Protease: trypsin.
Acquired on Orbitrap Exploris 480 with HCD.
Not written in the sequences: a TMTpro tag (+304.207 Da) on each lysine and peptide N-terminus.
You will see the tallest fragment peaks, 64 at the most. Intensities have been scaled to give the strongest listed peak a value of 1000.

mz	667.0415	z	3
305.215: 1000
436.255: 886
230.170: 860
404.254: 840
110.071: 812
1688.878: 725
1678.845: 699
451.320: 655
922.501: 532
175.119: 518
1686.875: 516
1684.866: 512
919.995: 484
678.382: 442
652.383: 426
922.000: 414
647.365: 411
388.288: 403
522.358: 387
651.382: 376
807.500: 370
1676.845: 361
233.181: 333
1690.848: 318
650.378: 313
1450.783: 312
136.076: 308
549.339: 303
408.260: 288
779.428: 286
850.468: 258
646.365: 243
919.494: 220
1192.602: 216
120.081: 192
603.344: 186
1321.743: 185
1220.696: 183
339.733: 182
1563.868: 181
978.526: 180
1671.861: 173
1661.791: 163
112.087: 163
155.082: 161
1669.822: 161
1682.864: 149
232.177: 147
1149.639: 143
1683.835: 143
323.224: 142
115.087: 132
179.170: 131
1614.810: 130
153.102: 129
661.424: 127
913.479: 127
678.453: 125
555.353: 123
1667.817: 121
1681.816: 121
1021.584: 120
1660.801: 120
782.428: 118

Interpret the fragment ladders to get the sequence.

The precursor appears at m/z 667.0415 with charge 3+; its neutral mass is 1998.103 Da.

The y series goes from the C-terminus, and its starting value is water plus a proton (19.018):
y1 451.320: +432.302 = K(+304.21)
y2 522.358: +71.038 = A
y3 678.453: +156.095 = R
y4 807.500: +129.047 = E
y? 1220.696: +413.196 = an unresolved gap
y? 1321.743: +101.047 = T
y? 1450.783: +129.040 = E
y? 1563.868: +113.085 = L/I
Between the last y ion and the whole peptide (MH+): 435.24 = M with the terminal +304.21

Reading from the N-terminal end, the b series starts at a proton (1.007):
b1 436.255: +435.248 = M with the terminal +304.21
b2 549.339: +113.084 = L/I
b3 678.382: +129.043 = E
b4 779.428: +101.046 = T
b5 850.468: +71.040 = A
b6 978.526: +128.058 = Q

Between the cleavages of b 978.526 and y 807.500, by the precursor mass: 214.09 = a mass that would fit D + V

Together the steps give MLETAQ(214.09 Da)ERAK, with each open stretch written as its mass. I and L are not distinguished.

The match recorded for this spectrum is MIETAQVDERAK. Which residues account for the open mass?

- VD: calculated 214.095, observed 214.09
Calculated mass 1998.107 Da; observed 1998.103 Da.

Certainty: very high
Explained peaks: 451.320 = y1, 522.358 = y2, 678.453 = y3, 339.733 = y3^2, 807.500 = y4, 404.254 = y4^2, 1220.696 = y8, 1321.743 = y9, 1450.783 = y10, 1563.868 = y11, 782.428 = y11^2, 436.255 = b1, 549.339 = b2, 678.382 = b3, 779.428 = b4, 850.468 = b5, 978.526 = b6, 661.424 = y3-NH3, 408.260 = a1, 112.087 = Imm-R-NH3, 305.215 = tag ion